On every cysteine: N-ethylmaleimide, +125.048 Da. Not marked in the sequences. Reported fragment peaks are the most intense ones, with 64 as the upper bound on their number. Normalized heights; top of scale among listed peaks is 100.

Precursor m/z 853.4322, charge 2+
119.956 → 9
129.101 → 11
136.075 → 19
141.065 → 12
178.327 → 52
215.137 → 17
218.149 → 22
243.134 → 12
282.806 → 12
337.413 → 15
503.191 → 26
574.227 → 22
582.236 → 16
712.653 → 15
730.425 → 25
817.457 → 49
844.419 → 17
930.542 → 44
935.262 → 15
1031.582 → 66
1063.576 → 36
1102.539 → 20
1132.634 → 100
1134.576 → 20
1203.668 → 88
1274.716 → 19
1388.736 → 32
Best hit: ADMGGAATTLSAAWAIAK
Confidence: confident, 99%
Modified residues: none
Elemental formula: C74H120N20O24S
Matched intensity: 68%
What each peak is:
y1-H2O	129.10
int. TL	215.14
y2	218.15
b6	503.19
b7	574.23
y7	730.43
y8	817.46
parent-H2O++	844.42
y9	930.54
y10	1031.58
y11	1132.63
y12	1203.67
y13	1274.72
y15	1388.74

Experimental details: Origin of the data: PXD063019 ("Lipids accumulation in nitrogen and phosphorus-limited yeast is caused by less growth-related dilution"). The study covers Yarrowia lipolytica and Rhodotorula toruloides. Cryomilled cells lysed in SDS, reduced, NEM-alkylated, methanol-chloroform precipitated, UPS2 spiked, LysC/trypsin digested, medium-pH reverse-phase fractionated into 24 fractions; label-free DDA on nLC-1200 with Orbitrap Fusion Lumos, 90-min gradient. Sample details: strain: IFO0880; material: cells; method: label-free data-dependent acquisition, Orbitrap Fusion Lumos. The peptides come from proteins digested with trypsin. Fragmentation was done with HCD.